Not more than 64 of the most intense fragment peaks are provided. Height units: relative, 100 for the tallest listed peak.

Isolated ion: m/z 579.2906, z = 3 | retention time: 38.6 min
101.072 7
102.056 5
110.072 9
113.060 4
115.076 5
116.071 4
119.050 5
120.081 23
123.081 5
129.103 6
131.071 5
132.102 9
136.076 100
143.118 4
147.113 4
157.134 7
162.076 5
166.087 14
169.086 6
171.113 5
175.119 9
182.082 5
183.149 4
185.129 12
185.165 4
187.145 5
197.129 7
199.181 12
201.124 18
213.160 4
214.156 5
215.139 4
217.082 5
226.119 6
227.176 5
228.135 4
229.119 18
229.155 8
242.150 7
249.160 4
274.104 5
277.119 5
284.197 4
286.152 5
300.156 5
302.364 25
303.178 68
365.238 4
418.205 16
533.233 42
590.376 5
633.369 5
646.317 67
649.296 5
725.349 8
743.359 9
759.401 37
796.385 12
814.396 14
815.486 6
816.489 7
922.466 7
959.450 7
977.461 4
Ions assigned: y1 (175.119) | y2 (303.178) | y3 (418.205) | y4 (533.233) | y5 (646.317) | y6 (759.401) | y7 (922.466) | b2 (242.150) | b7 (743.359) | b8 (814.396) | b9 (977.461) | y2-NH3 (286.152) | b7-H2O (725.349) | b8-H2O (796.385) | b9-H2O (959.450) | a1 (101.072) | a2 (214.156) | internal GL-CO (143.118) | internal GL (171.113) | internal LL-CO (199.181) | internal LS (201.124) | internal SE (217.082) | internal LL (227.176) | internal LD (229.119) | internal SEG (274.104) | internal EGL (300.156) | immonium E (102.056) | immonium Y (136.076)
First choice: QLSEGLDAYLLDDQR
Estimated confidence: 0.99
Not ruled out: none found
Molecular formula: C74H118N20O28 | Intensity explained: 67% | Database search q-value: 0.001 | Observed mass: 1734.850 Da | Order not shown by the fragments: Q1-L2, S3-D7

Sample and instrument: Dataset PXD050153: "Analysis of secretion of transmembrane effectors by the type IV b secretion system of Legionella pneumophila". Species of origin: Legionella pneumophila. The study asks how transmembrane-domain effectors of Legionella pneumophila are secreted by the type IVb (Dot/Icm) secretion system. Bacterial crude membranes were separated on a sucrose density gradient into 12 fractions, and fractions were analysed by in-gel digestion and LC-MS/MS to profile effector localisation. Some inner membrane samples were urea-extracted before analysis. Proteolytic enzyme: trypsin. Acquired on Q Exactive with HCD.